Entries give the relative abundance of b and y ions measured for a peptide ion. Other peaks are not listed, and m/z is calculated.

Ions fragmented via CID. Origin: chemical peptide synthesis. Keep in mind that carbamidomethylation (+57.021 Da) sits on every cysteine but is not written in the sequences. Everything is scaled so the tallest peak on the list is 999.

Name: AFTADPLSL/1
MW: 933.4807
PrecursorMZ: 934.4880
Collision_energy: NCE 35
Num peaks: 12
320.160 7 b3
332.218 5 y3
391.198 5 b4
429.271 710 y4
506.225 75 b5
544.298 132 y5
603.277 23 b6
615.335 35 y6
716.361 703 b7
716.383 703 y7
803.393 999 b8
863.451 5 y8

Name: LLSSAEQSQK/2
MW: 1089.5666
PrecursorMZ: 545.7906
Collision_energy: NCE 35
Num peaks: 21
227.175 191 b2
275.171 9 y2
310.156 1 y5++
314.207 63 b3
345.674 1 y6++
362.203 63 y3
389.190 6 y7++
401.239 19 b4
432.707 333 y8++
472.277 66 b5
489.249 94 y9++
490.262 60 y4
601.319 24 b6
619.305 189 y5
690.342 152 y6
729.378 30 b7
777.374 157 y7
816.410 12 b8
864.406 999 y8
944.468 37 b9
977.490 21 y9

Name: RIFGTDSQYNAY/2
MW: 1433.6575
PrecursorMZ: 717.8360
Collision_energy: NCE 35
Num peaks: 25
253.118 23 y2
270.192 14 b2
367.161 22 y3
389.198 6 b7++
417.261 32 b3
453.227 2 b8++
474.282 10 b4
530.225 36 y4
534.759 29 b9++
575.330 36 b5
591.781 95 b10++
627.299 999 b11++
658.283 9 y5
690.357 112 b6
745.315 10 y6
777.389 22 b7
860.342 8 y7
905.448 112 b8
961.390 3 y8
1018.411 17 y9
1068.511 84 b9
1165.480 28 y10
1182.554 64 b10
1253.591 21 b11
1278.564 1 y11

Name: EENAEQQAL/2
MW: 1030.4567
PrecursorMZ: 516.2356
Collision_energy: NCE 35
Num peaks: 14
203.139 196 y2
259.092 25 b2
331.198 275 y3
373.135 61 b3
444.173 135 b4
459.256 999 y4
573.215 783 b5
588.299 177 y5
659.336 55 y6
701.274 413 b6
773.379 21 y7
829.332 503 b7
900.369 721 b8
902.421 36 y8

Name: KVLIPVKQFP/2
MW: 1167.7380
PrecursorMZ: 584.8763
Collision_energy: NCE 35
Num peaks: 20
228.171 39 b2
263.139 83 y2
276.199 27 b5++
341.255 77 b3
358.211 30 y6++
391.198 27 y3
454.339 633 b4
471.295 81 y8++
519.293 185 y4
527.345 999 b9++
551.392 55 b5
618.361 21 y5
650.460 74 b6
715.414 795 y6
778.555 84 b7
828.498 124 y7
906.614 103 b8
941.582 155 y8
1040.650 97 y9
1053.682 216 b9

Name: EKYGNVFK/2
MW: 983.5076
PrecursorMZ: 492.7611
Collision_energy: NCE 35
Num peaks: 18
147.113 35 y1
254.150 1 y4++
258.145 32 b2
294.181 107 y2
346.174 1 b6++
364.192 15 y6++
393.250 48 y3
419.708 25 b7++
421.208 73 b3
428.240 256 y7++
478.230 2 b4
507.293 29 y4
564.314 281 y5
592.273 6 b5
691.341 13 b6
727.377 999 y6
838.409 58 b7
855.472 4 y7

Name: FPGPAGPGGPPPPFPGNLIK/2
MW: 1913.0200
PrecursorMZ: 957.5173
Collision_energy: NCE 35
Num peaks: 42
302.150 4 b3
373.281 22 y3
399.203 5 b4
470.240 60 b5
487.324 21 y4
527.261 96 b6
540.316 12 y10++
544.345 20 y5
617.353 12 y12++
624.314 82 b7
641.398 542 y6
645.864 6 y13++
681.336 45 b8
694.390 134 y14++
722.901 178 y15++
738.357 297 b9
758.420 14 y16++
788.466 29 y7
806.946 278 y17++
835.410 999 b10
835.457 999 y18++
883.983 174 y19++
885.519 94 y8
932.462 83 b11
982.572 180 y9
1029.515 125 b12
1079.625 210 y10
1126.568 41 b13
1176.678 644 y11
1233.699 152 y12
1273.636 603 b14
1290.720 35 y13
1370.689 21 b15
1387.773 310 y14
1427.711 29 b16
1444.795 147 y15
1515.832 16 y16
1541.754 28 b17
1612.885 8 y17
1654.838 28 b18
1669.906 38 y18
1767.922 29 b19

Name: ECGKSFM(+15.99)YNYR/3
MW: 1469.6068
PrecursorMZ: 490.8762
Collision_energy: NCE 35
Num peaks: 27
175.119 27 y1
226.616 10 y3++
238.102 10 b4++
290.081 11 b2
308.148 54 y4++
338.182 74 y2
347.102 12 b3
355.152 12 b6++
381.666 180 y5++
428.670 13 b7++
452.225 137 y3
455.200 72 y6++
475.197 47 b4
498.716 120 y7++
510.202 14 b8++
562.763 117 y8++
567.223 53 b9++
591.274 999 y9++
615.289 402 y4
648.755 15 b10++
671.289 26 y10++
709.297 5 b6
762.324 66 y5
856.333 1 b7
909.392 2 y6
996.424 3 y7
1124.519 1 y8

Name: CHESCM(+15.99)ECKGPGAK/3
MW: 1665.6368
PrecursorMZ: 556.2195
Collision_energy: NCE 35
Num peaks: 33
215.126 8 y5++
218.150 20 y2
257.589 20 b4++
275.171 38 y3
279.174 19 y6++
298.097 273 b2
337.605 3 b5++
359.189 205 y7++
372.224 70 y4
411.122 84 b6++
427.139 113 b3
429.246 199 y5
475.644 46 b7++
497.228 123 y9++
514.171 195 b4
555.659 1 b8++
577.244 71 y10++
619.706 25 b9++
620.760 427 y11++
648.217 36 b10++
674.202 61 b5
685.281 999 y12++
696.744 78 b11++
717.371 93 y7
725.254 53 b12++
753.810 43 y13++
760.773 281 b13++
821.237 20 b6
846.414 51 y8
950.280 65 b7
993.449 9 y9
1110.311 44 b8
1240.512 2 y11

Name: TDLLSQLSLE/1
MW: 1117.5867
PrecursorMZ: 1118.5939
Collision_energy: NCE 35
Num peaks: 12
330.166 14 b3
443.250 43 b4
461.261 31 y4
530.282 33 b5
589.319 56 y5
658.341 177 b6
676.351 163 y6
771.425 568 b7
789.435 23 y7
858.457 428 b8
902.519 57 y8
971.541 999 b9

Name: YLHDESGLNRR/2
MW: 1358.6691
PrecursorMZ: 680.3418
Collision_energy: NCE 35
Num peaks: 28
277.155 12 b2
308.188 7 y5++
329.645 3 b5++
331.220 37 y2
351.704 79 y6++
373.161 2 b6++
414.214 318 b3
416.225 505 y7++
445.263 22 y3
458.214 9 b8++
473.739 103 y8++
515.235 8 b9++
529.241 999 b4
542.268 513 y9++
558.347 14 y4
593.286 52 b10++
598.810 164 y10++
615.369 90 y5
658.283 529 b5
702.401 343 y6
745.315 68 b6
802.337 26 b7
831.443 999 y7
915.421 68 b8
946.470 83 y8
1029.464 38 b9
1083.529 29 y9
1185.565 254 b10

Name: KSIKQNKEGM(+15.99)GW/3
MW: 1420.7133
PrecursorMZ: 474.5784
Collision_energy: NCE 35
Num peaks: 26
205.097 90 y1
216.134 14 b2
262.119 79 y2
293.190 23 b5++
329.218 22 b3
350.211 2 b6++
362.160 6 y6++
409.154 23 y3
414.259 36 b7++
419.182 3 y7++
457.313 240 b4
466.175 309 y4
483.211 24 y8++
507.291 29 b9++
547.258 83 y9++
580.808 82 b10++
585.372 6 b5
595.218 30 y5
603.800 104 y10++
609.319 260 b11++
647.316 999 y11++
699.415 9 b6
723.313 22 y6
837.356 35 y7
965.415 15 y8
1093.510 3 y9